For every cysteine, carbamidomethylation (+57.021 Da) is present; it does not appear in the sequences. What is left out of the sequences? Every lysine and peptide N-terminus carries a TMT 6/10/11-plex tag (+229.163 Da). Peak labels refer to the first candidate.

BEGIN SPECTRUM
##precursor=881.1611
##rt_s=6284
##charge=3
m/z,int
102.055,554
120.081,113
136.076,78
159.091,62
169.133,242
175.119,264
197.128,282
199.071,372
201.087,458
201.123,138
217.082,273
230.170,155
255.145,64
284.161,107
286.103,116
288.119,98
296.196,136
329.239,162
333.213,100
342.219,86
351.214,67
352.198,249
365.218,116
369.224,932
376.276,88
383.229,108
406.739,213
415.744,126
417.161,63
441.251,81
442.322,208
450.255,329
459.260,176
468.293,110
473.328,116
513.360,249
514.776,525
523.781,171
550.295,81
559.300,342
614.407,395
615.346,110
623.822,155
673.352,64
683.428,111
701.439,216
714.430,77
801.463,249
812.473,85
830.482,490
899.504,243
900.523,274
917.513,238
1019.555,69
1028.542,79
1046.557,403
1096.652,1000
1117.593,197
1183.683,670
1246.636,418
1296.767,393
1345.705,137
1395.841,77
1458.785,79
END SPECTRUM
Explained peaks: 175.119 y1+ | 369.224 y3+ | 468.293 y4+ | 714.430 y6+ | 801.463 y7+ | 900.523 y8+ | 1096.652 y10+ | 1183.683 y11+ | 1296.767 y12+ | 1395.841 y13+ | 329.239 b1+ | 442.322 b2+ | 513.360 b3+ | 614.407 b4+ | 701.439 b5+ | 830.482 b6+ | 917.513 b7+ | 1046.557 b8+ | 1117.593 b9+ | 1246.636 b10+ | 1345.705 b11+ | 1458.785 b12+ | 255.145 y2-NH3+ | 351.214 y3-H2O+ | 352.198 y3-NH3+ | 683.428 b5-H2O+ | 812.473 b6-H2O+ | 899.504 b7-H2O+ | 1028.542 b8-H2O+ | 169.133 PV-CO internal | 197.128 PV internal | 199.071 SE-H2O internal | 201.087 EA internal | 201.123 LS internal | 217.082 SE internal | 284.161 SPV internal | 288.119 SEA internal | 296.196 PVV internal | 383.229 SPVV internal | 417.161 ESEA internal | 441.251 FVPP internal | 102.055 immonium E | 120.081 immonium F | 230.170 tag ion
Best match: VIATSESEAEVLSPVVSVFVPPR (near certain)
Monoisotopic mass: 2640.4577 Da; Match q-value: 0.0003; Species: Bos taurus; Order not fixed by the main ion series: P14-V15, V18-F19

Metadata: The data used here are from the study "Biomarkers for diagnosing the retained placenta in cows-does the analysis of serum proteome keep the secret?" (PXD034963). Sample species: Bos taurus. The digest was prepared with trypsin. Acquisition instrument: Q Exactive.